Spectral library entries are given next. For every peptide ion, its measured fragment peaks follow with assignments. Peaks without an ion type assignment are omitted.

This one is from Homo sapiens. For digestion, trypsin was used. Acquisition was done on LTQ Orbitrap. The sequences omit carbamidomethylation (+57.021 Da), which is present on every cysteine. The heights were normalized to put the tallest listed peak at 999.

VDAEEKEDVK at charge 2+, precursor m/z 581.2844
84.082	396	imm K-NH3
129.103	589	y1-H2O
130.087	137	y1-NH3
147.113	600	y1
187.072	89	internal DA
187.108	164	a2
201.087	100	internal AE
215.103	559	b2
246.182	999	y2
286.141	131	b3
474.240	317	y8 2+
618.346	110	y5
747.386	280	y6
801.367	130	b7
876.433	119	y7
916.387	374	b8
947.461	294	y8
1062.484	297	y9
Estimated probability: 0.99